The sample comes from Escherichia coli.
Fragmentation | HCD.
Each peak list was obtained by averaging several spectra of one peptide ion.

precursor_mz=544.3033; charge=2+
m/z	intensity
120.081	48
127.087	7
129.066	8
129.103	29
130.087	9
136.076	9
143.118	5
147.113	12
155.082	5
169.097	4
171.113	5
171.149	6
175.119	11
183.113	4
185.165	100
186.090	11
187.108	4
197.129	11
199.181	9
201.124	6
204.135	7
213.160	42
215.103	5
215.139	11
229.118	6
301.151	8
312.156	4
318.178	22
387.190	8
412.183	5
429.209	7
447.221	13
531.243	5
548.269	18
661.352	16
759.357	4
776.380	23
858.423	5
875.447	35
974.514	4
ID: LVVDLTENGK
Match confidence: very strong
Mods: none
Theoretical neutral mass: 1086.5921 Da
Protein match: N-acetylmuramoyl-L-alanine amidase AmiB (amiB, P26365)
Protein positions: 98-107
Protein's organism: Escherichia coli
Matched peaks: 129.10 = y1-H2O; 130.09 = y1-NH3; 147.11 = y1; 185.17 = a2; 187.11 = y2-NH3; 197.13 = internal-LT-H2O; 201.12 = internal-DL-CO; 204.14 = y2; 213.16 = b2; 215.10 = internal-VD; 215.14 = internal-LT; 229.12 = internal-DL; 301.15 = y3-NH3; 318.18 = y3; 429.21 = y4-H2O; 447.22 = y4; 531.24 = y5-NH3; 548.27 = y5; 661.35 = y6; 759.36 = y7-NH3; 776.38 = y7; 858.42 = y8-NH3; 875.45 = y8; 974.51 = y9